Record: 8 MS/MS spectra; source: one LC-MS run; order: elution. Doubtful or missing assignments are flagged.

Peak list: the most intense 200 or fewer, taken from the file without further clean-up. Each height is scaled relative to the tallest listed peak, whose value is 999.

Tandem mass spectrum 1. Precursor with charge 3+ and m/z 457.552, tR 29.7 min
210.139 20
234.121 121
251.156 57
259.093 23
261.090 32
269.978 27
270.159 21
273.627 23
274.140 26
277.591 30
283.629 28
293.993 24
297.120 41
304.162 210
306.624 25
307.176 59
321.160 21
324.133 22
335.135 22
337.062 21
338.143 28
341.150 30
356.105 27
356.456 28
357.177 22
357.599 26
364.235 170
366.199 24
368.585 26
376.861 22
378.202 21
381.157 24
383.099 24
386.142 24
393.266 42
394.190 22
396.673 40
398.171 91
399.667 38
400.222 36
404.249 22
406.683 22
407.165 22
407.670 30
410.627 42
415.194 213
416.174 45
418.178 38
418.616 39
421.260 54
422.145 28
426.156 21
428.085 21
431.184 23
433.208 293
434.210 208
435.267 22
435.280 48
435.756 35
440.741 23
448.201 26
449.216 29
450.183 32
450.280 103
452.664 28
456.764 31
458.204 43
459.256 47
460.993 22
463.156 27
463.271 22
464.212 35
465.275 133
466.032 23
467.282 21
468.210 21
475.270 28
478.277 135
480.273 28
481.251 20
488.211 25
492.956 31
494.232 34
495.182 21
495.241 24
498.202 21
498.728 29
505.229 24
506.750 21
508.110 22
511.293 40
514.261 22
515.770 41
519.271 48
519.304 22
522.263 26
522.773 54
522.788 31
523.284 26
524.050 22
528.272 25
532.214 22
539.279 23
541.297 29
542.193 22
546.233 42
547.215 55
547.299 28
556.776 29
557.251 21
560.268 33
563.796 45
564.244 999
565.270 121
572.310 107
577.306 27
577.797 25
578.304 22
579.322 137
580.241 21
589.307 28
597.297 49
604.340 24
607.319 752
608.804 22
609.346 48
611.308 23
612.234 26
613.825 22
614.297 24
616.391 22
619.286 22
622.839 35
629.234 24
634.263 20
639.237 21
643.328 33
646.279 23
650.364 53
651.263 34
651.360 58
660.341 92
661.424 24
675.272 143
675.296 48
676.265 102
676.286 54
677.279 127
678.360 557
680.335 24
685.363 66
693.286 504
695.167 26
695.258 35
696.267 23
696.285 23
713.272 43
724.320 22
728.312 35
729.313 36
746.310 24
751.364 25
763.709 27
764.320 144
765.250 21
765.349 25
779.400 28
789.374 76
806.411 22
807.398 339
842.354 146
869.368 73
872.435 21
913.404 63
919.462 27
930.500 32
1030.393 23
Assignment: LHLGGEAEMEER (99%)
Elemental formula: C56H91N17O21S; Backbone bonds with an ion: 8 of 11; Protein: LanC-like protein 2 (LANCL2, Q9NS86); Precursor neutral mass: 1369.634 Da; Order taken from the database: L1-L3, E11-R12
Fragment annotation:
m/z 304.162: y2
m/z 433.208: y3
m/z 564.244: y4
m/z 693.286: y5
m/z 764.320: y6
m/z 364.235: b3
m/z 421.260: b4
m/z 478.277: b5
m/z 607.319: b6
m/z 678.360: b7
m/z 807.398: b8
m/z 415.194: y3-H2O
m/z 416.174: y3-NH3
m/z 546.233: y4-H2O
m/z 547.215: y4-NH3
m/z 675.272: y5-H2O
m/z 676.265: y5-NH3
m/z 338.143: y5-H2O++
m/z 746.310: y6-H2O
m/z 589.307: b6-H2O
m/z 660.341: b7-H2O
m/z 450.280: a5
m/z 579.322: a6
m/z 650.364: a7
m/z 779.400: a8
m/z 259.093: int EE
m/z 261.090: int EM
m/z 357.177: int LGGE

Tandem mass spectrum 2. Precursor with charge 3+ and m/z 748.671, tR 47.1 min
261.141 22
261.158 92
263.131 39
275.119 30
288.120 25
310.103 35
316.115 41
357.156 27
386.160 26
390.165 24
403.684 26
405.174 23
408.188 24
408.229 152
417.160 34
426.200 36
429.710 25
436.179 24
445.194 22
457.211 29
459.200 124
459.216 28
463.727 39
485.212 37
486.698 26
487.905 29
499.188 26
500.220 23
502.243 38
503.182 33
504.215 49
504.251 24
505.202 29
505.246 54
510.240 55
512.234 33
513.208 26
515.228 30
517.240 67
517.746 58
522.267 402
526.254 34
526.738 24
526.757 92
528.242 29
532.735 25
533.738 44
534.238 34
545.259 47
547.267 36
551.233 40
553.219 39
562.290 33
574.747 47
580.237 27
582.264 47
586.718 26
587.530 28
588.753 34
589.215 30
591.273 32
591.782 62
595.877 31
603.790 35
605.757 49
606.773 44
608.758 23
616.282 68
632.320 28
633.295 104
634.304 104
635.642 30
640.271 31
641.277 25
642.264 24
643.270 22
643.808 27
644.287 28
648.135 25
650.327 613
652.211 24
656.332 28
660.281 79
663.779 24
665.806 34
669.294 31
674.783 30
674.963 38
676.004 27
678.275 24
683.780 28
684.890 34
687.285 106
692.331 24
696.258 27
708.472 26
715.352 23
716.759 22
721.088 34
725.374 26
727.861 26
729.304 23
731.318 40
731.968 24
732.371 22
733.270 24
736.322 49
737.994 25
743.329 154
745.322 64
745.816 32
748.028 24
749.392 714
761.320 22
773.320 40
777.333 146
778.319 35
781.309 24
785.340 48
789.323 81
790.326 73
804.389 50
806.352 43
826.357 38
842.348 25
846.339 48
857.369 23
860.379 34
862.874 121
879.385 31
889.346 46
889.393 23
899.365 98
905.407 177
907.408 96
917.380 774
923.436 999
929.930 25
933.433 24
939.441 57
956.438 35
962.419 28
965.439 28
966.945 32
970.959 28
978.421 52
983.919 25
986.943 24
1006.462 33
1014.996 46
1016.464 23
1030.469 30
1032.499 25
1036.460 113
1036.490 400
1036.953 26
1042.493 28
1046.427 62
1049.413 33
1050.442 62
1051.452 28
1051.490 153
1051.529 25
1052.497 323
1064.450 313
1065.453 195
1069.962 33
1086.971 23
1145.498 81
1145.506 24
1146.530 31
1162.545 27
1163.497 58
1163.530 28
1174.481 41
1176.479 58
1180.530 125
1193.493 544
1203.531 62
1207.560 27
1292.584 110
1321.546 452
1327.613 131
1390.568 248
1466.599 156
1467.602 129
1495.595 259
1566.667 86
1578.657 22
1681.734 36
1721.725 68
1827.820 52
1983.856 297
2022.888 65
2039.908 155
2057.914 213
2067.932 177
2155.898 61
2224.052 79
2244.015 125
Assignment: ADETKDEQFEQC(pam)VQNFNK (99%)
Elemental formula: C94H142N26O36S; Backbone bonds with an ion: 16 of 17; Protein: Myc box-dependent-interacting protein 1 (BIN1, O00499); Precursor neutral mass: 2242.991 Da; Order taken from the database: N17-K18
Fragment annotation:
m/z 261.158: y2
m/z 408.229: y3
m/z 522.267: y4
m/z 650.327: y5
m/z 923.436: y7
m/z 1051.490: y8
m/z 526.254: y8++
m/z 1180.530: y9
m/z 1327.613: y10
m/z 1827.820: y14
m/z 2057.914: y16
m/z 1086.971: y17++
m/z 316.115: b3
m/z 417.160: b4
m/z 545.259: b5
m/z 660.281: b6
m/z 789.323: b7
m/z 917.380: b8
m/z 459.200: b8++
m/z 1064.450: b9
m/z 532.735: b9++
m/z 1193.493: b10
m/z 1321.546: b11
m/z 1495.595: b12
m/z 1983.856: b16
m/z 504.251: y4-H2O
m/z 505.246: y4-NH3
m/z 633.295: y5-NH3
m/z 732.371: y6-NH3
m/z 1162.545: y9-H2O
m/z 1163.497: y9-NH3
m/z 582.264: y9-NH3++
m/z 1566.667: y12-H2O
m/z 1681.734: y13-H2O
m/z 905.407: y14-H2O++
m/z 956.438: y15-NH3++
m/z 2039.908: y16-H2O
m/z 2155.898: y17-NH3
m/z 642.264: b6-H2O
m/z 386.160: b7-H2O++
m/z 899.365: b8-H2O
m/z 1046.427: b9-H2O
m/z 1176.479: b10-NH3
m/z 983.919: b16-NH3++
m/z 288.120: a3
m/z 889.393: a8
m/z 1036.460: a9
m/z 1467.602: a12
m/z 405.174: int EQF
m/z 504.215: int QNFN
m/z 790.326: b7 iso1
m/z 1065.453: b9 iso1

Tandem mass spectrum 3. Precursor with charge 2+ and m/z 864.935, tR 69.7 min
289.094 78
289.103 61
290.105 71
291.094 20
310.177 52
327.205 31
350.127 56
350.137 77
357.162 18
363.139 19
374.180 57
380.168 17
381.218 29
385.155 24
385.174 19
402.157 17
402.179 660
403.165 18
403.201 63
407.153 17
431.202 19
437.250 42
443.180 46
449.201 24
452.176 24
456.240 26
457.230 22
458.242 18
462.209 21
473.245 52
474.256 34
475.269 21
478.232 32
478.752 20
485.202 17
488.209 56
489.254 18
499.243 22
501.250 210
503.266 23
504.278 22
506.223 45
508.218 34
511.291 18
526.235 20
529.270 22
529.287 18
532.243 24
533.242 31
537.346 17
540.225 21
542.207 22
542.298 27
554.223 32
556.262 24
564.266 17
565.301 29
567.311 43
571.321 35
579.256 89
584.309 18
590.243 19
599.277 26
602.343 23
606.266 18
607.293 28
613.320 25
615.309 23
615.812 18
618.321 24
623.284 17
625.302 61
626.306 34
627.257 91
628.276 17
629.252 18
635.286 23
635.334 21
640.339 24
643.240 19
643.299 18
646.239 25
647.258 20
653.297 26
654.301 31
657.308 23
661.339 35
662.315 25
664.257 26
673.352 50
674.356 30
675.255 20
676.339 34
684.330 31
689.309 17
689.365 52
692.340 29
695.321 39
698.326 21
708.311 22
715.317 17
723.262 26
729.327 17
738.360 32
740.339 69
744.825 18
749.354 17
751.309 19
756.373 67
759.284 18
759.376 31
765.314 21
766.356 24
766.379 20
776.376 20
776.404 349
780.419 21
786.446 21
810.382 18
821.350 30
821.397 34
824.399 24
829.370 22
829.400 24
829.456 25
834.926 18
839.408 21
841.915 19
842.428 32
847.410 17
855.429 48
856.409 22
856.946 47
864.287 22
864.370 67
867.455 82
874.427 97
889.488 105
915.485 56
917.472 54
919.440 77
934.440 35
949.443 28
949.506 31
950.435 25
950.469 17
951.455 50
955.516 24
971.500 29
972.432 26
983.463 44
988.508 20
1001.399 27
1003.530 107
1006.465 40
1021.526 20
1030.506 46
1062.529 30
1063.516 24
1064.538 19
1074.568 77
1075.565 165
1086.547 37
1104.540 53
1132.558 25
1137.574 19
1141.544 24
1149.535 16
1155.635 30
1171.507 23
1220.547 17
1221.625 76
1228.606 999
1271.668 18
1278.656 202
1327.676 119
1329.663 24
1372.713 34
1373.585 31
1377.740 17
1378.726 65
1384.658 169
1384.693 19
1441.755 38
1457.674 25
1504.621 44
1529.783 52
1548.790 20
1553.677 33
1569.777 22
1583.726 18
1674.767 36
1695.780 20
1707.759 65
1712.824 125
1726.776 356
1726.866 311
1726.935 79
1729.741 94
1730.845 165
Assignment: C(pam)NLVPTDEITVYYK (99%)
Elemental formula: C78H121N17O25S; Backbone bonds with an ion: 9 of 13; Protein: Isoleucine--tRNA ligase, cytoplasmic (IARS1, P41252); Precursor neutral mass: 1727.855 Da; Order taken from the database: C1-N2, P5-T6, T10-V11, Y13-K14
Fragment annotation:
m/z 310.177: y2
m/z 473.245: y3
m/z 673.352: y5
m/z 786.446: y6
m/z 915.485: y7
m/z 458.242: y7++
m/z 1030.506: y8
m/z 1228.606: y10
m/z 1327.676: y11
m/z 289.094: b2
m/z 402.179: b3
m/z 501.250: b4
m/z 385.155: b3-NH3
m/z 374.180: a3
m/z 856.409: p-NH3++
m/z 556.262: int PTDEI
m/z 657.308: int PTDEIT
m/z 674.356: y5 iso1

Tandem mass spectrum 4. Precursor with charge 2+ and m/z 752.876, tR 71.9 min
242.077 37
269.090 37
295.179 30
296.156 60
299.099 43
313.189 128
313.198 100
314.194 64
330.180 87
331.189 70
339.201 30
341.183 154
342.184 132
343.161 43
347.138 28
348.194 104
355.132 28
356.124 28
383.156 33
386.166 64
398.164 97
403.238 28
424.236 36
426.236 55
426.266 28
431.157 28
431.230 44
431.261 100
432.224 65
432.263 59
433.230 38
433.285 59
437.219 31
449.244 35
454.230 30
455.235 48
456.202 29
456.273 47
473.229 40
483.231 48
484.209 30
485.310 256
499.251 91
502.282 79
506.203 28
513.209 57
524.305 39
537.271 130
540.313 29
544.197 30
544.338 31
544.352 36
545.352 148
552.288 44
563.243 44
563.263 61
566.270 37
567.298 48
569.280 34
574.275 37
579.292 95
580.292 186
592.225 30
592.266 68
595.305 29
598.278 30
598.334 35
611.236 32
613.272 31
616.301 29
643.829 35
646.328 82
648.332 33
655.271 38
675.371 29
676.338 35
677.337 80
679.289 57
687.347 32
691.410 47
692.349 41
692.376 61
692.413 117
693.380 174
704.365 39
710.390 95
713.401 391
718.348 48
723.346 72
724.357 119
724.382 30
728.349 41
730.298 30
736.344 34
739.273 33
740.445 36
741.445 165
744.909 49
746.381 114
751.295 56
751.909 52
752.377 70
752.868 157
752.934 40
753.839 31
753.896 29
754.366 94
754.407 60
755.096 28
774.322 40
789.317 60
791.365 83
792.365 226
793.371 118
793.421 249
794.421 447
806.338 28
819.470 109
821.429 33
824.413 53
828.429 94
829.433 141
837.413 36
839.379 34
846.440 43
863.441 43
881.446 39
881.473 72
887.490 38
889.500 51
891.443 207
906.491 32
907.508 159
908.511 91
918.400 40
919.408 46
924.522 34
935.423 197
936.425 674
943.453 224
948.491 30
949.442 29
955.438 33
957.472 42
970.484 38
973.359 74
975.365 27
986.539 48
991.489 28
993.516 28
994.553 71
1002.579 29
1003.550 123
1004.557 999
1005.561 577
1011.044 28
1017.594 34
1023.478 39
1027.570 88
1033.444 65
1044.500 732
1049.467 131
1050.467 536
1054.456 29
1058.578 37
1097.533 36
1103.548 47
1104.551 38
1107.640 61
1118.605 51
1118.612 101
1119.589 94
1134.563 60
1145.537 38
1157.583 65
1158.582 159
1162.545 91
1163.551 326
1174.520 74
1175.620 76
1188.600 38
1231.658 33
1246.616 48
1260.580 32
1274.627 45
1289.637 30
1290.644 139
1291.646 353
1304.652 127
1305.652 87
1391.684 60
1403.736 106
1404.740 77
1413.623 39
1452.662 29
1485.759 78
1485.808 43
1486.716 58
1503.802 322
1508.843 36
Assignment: ISFITDDPMPLQK (90%)
Elemental formula: C68H109N15O21S; Backbone bonds with an ion: 8 of 12; Protein: Myotubularin-related protein 10 (MTMR10, Q9NXD2); Precursor neutral mass: 1503.737 Da; Order taken from the database: P8-M9, P10-K13
Fragment annotation:
m/z 485.310: y4
m/z 713.401: y6
m/z 828.429: y7
m/z 943.453: y8
m/z 1044.500: y9
m/z 1157.583: y10
m/z 579.292: y10++
m/z 1304.652: y11
m/z 1391.684: y12
m/z 348.194: b3
m/z 792.365: b7
m/z 643.829: y11-H2O++
m/z 687.347: y12-H2O++
m/z 330.180: b3-H2O
m/z 793.371: b7 iso1
m/z 1305.652: y11 iso1

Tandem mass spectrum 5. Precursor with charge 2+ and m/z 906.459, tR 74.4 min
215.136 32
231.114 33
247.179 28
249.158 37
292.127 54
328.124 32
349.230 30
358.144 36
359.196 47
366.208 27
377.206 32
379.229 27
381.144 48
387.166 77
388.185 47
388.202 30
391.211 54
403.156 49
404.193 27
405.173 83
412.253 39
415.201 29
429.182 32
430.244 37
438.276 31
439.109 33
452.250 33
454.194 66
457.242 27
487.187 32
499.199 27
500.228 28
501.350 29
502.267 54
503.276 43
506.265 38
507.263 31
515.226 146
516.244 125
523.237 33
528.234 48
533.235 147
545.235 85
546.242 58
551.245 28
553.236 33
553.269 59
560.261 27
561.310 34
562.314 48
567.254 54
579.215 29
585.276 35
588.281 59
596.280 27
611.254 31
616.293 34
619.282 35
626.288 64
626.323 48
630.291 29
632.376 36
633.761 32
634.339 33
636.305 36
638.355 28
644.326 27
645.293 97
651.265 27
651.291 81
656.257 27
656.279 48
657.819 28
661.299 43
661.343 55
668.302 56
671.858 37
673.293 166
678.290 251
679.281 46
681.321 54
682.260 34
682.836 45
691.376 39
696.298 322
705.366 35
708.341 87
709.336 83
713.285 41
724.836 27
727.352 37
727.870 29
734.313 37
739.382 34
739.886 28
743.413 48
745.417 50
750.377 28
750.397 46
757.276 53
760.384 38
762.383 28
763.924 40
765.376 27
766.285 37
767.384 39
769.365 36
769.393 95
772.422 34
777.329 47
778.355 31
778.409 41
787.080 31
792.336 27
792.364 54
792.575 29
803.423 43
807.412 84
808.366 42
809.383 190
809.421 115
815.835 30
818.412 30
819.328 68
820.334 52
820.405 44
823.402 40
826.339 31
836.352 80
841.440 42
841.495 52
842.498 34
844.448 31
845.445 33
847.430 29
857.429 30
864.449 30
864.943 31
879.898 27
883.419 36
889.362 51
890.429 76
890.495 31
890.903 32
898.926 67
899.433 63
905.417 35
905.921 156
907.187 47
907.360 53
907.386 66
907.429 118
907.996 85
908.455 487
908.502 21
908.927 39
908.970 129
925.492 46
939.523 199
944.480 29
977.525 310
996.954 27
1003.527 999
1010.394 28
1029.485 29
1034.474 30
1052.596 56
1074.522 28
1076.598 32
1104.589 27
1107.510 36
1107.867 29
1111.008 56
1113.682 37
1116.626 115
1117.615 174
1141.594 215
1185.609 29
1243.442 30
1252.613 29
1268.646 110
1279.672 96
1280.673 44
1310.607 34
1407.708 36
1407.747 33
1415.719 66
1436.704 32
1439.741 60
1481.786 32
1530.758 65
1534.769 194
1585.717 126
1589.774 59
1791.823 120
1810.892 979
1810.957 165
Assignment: EFQQYLPVVM(ox)GPLM(ox)K (90%)
Elemental formula: C83H130N18O23S2; Backbone bonds with an ion: 7 of 14; Protein: Importin-5 (IPO5, O00410); Precursor neutral mass: 1810.903 Da; Order taken from the database: E1-Q3, P7-V8, G11-K15
Fragment annotation:
m/z 561.310: y5
m/z 708.341: y6
m/z 807.412: y7
m/z 1003.527: y9
m/z 502.267: y9++
m/z 1116.626: y10
m/z 1279.672: y11
m/z 1407.747: y12
m/z 405.173: b3
m/z 533.235: b4
m/z 696.298: b5
m/z 809.383: b6
m/z 1104.589: b9
m/z 743.413: y7-CH4SO
m/z 387.166: b3-H2O
m/z 515.226: b4-H2O
m/z 678.290: b5-H2O
m/z 679.281: b5-NH3
m/z 792.364: b6-NH3
m/z 668.302: a5
m/z 404.193: int FQQ
m/z 415.201: int M(ox)GPL
m/z 567.254: int FQQY
m/z 1280.673: y11 iso1

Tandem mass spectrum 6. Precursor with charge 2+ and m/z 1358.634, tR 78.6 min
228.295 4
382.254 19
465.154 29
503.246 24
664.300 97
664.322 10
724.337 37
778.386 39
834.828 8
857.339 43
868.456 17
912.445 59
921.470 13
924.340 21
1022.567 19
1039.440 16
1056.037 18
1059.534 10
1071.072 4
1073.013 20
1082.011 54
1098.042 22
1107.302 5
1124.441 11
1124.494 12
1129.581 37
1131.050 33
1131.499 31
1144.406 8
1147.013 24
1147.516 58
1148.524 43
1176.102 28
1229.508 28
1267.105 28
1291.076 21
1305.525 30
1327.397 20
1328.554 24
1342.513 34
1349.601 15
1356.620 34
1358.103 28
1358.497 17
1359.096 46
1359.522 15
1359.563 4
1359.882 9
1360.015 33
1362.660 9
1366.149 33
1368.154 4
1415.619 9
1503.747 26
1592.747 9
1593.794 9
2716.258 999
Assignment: YIYDQC(pam)PAVAGYGPIEQLPDYNR (60%)
Precursor neutral mass: 2715.253 Da
Fragment annotation:
m/z 664.300: y5
m/z 1592.747: y14
m/z 857.339: b6
m/z 1124.494: b9
m/z 1415.619: b12
m/z 1129.581: y9-H2O
m/z 724.337: y12-NH3++
m/z 1503.747: y13-H2O
m/z 921.470: y17-H2O++
m/z 1073.013: y19-NH3++
m/z 2716.258: p

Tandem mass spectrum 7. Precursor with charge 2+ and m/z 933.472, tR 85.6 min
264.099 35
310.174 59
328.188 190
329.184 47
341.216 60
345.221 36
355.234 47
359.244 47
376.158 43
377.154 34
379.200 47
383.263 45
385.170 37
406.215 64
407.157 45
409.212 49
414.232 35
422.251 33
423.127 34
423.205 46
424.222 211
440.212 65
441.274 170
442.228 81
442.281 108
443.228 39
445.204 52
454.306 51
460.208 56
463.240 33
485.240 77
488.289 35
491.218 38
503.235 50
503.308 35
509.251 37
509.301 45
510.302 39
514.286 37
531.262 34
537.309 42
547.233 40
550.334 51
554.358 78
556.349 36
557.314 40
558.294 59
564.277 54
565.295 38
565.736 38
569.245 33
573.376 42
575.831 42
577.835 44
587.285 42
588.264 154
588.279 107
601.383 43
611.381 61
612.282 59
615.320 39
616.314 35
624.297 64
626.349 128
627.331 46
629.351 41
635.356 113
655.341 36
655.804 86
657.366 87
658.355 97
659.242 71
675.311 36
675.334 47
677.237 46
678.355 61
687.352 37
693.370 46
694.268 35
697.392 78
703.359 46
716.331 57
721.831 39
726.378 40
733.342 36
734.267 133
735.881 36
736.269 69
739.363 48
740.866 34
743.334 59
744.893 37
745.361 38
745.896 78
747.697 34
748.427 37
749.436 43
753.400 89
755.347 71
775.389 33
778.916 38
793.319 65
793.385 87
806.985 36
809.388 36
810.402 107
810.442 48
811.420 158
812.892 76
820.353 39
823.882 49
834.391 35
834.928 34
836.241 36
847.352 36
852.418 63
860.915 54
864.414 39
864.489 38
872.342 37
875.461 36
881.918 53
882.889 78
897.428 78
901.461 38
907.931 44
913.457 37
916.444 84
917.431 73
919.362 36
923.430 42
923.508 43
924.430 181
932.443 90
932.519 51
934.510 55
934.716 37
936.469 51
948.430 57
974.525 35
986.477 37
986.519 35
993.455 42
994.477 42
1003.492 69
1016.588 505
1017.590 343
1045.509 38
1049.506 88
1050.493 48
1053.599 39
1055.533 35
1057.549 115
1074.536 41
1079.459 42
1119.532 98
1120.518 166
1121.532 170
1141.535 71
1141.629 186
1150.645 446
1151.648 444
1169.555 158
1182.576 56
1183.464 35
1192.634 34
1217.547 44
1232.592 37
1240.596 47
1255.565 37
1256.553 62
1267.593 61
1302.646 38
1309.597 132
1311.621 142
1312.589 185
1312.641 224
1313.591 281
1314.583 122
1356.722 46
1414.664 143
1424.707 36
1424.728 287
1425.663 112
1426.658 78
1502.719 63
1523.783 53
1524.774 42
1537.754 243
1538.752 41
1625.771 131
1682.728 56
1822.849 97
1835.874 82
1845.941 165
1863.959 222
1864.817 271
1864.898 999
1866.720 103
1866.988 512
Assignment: DVILLGDFNADC(pam)ASLTK (90%)
Elemental formula: C81H132N20O28S; Backbone bonds with an ion: 6 of 16; Protein: Deoxyribonuclease-1-like 1 (DNASE1L1, P49184); Precursor neutral mass: 1864.929 Da; Order taken from the database: D1-I3, D7-N9, A10-D11, C12-K17
Fragment annotation:
m/z 693.370: y6
m/z 440.212: y8++
m/z 1255.565: y11
m/z 1312.589: y12
m/z 1425.663: y13
m/z 328.188: b3
m/z 441.274: b4
m/z 554.358: b5
m/z 611.381: b6
m/z 310.174: b3-H2O
m/z 442.281: b4 iso1
m/z 1313.591: y12 iso1
m/z 1314.583: y12 iso2
m/z 1426.658: y13 iso1

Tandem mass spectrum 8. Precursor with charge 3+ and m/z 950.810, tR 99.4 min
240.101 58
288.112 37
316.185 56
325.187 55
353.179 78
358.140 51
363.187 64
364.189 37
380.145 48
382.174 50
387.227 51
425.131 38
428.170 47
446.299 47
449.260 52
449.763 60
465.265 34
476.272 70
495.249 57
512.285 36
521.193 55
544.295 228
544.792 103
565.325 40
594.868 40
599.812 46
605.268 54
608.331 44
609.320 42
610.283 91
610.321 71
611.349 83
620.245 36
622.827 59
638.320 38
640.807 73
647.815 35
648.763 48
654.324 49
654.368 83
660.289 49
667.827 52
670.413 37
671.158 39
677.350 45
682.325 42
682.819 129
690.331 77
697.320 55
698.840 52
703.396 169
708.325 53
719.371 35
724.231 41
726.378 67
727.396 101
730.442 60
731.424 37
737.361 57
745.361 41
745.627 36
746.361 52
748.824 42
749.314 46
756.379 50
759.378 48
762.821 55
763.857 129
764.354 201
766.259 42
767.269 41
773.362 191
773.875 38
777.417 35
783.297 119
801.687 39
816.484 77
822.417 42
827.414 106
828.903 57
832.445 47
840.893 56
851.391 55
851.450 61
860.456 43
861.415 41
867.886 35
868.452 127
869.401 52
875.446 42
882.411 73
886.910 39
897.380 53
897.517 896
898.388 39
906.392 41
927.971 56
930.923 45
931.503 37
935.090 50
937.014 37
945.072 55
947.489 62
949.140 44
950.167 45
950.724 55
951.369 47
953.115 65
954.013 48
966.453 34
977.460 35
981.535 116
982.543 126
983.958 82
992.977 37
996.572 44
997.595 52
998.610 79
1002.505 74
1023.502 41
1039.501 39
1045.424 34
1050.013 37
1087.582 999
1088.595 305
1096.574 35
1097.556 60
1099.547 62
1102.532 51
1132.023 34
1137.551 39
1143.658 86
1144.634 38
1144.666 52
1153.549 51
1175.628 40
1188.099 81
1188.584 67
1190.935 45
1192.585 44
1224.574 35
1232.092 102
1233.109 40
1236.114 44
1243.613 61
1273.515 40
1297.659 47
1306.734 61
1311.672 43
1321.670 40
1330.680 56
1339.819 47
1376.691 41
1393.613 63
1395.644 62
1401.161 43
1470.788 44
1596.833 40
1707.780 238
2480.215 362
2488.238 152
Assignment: EQIPWTLIDFYDNQPC(pam)INLIESK (99%)
Elemental formula: C130H196N30O40S; Backbone bonds with an ion: 11 of 22; Protein: Unconventional myosin-Va (MYO5A, Q9Y4I1); Precursor neutral mass: 2849.408 Da; Order taken from the database: E1-I3, P4-W5, T6-L7, F10-N13, P15-C16, N18-L19, E21-K23
Fragment annotation:
m/z 363.187: y3
m/z 476.272: y4
m/z 703.396: y6
m/z 816.484: y7
m/z 1087.582: y9
m/z 544.295: y9++
m/z 608.331: y10++
m/z 2480.215: y20
m/z 827.414: y20+++
m/z 654.324: b5
m/z 868.452: b7
m/z 981.535: b8
m/z 1096.574: b9
m/z 2488.238: b20
m/z 599.812: y10-NH3++
m/z 1311.672: y11-H2O
m/z 869.401: y14-NH3++
m/z 1039.501: y17-H2O++
m/z 1232.092: y20-NH3++
m/z 240.101: b2-H2O
m/z 353.179: b3-H2O
m/z 737.361: b6-H2O
m/z 726.378: int PWTLID
m/z 544.792: y9++ iso1
m/z 982.543: b8 iso1
m/z 1088.595: y9 iso1

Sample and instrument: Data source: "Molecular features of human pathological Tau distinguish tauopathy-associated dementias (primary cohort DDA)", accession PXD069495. Organism: Homo sapiens. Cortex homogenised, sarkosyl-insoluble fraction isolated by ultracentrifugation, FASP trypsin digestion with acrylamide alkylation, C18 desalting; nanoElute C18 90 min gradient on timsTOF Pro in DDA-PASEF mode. Conditions of this sample: material: cerebral cortex; clinical group: chronic traumatic encephalopathy; extract: sarkosyl-insoluble fraction. Enzyme: trypsin. Note that the instrument was timsTOF Pro.